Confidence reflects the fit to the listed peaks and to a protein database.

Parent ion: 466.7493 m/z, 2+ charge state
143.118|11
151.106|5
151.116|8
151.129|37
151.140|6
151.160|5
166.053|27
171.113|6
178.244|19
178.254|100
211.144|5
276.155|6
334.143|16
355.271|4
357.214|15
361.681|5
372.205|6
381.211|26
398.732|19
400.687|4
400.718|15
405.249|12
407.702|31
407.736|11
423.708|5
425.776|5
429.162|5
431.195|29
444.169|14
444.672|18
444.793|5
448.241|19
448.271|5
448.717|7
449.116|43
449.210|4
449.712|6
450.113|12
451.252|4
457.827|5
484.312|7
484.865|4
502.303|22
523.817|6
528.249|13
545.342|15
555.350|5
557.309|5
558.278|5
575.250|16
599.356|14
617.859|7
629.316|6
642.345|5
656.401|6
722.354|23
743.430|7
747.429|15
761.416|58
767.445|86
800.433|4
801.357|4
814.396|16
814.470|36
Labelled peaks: y1+ +M(+15.99) 166.053 | y3+ +PA 334.143 | y4+ +P 431.195 | y5+ +P 528.249 | y7+ +PP 722.354 | b2+ +IP 211.144 | b4+ +PP 405.249 | b5+ +P 502.303 | b6+ +P 599.356 | b8+ +PA 767.445 | internal PPPPPA 557.309
Suggested sequence: IPPPPPPAM(+15.99)
Confidence: weak, 50%
Close rivals: LPPPPPPAM(+15.99) (weak, 50%)
Neutral mass: 931.484 Da
Apparently also in the isolation window: KLLEATSAV [z=2] - y3+ 276.155 | b3+ 355.271 | y5+ 448.241 | b4+ 484.312 | b5+ 555.350 | b6+ 656.401 | b7+ 743.430 | b8+ 814.470

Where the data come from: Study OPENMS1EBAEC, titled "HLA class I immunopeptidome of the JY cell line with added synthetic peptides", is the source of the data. Source organism: Homo sapiens. Conditions of this sample: strain: JY cell line. Proteolytic digestion was not part of the sample preparation. Which fragmentation method? CID.